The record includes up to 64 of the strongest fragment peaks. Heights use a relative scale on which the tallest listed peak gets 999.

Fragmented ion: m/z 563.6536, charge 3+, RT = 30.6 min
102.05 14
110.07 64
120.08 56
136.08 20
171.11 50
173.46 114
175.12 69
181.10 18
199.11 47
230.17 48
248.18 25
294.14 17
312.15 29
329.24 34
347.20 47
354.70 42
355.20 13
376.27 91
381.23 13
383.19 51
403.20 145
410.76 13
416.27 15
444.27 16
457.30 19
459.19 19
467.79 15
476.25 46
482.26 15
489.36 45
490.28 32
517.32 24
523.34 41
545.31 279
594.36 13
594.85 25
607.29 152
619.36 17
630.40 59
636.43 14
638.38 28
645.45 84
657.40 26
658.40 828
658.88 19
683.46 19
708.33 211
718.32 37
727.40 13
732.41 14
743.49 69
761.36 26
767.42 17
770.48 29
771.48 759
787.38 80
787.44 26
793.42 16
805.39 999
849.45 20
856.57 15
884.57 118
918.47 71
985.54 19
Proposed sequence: (tmt)-VSELIIPTMETAR
Posterior probability: 0.99
Other contenders: nothing close
PTMs: a TMT 6/10/11-plex tag on the N-terminus; Elemental formula: C71[13C]4H130N17[15N]O23S; Theoretical neutral mass: 1687.9381 Da; Precursor mass error: +0.5 ppm; Share of listed intensity explained: 78%; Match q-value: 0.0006; Taxon: Homo sapiens
Identified fragments: 102.05 immonium E; 171.11 int PT-CO; 175.12 y1; 181.10 int PT-H2O; 199.11 int PT; 230.17 whole tag; 329.24 b1; 347.20 y3; 403.20 y7++; 416.27 b2; 459.19 int PTME; 476.25 y4; 517.32 a3; 545.31 b3; 607.29 y5; 630.40 a4; 658.40 b4; 708.33 y6; 743.49 a5; 771.48 b5; 787.38 y7-H2O; 805.39 y7; 856.57 a6; 884.57 b6; 918.47 y8

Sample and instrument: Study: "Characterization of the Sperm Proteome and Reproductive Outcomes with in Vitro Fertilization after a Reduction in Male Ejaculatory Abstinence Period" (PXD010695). This one is from Homo sapiens. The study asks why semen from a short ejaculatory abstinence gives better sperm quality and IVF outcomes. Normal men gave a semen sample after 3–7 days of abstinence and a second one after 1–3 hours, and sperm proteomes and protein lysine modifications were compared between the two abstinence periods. Recorded for this sample: material: sperm from semen; clinical group: normal. Protease for the digest: trypsin. For these measurements the instrument was Orbitrap Fusion and fragmentation was done by HCD.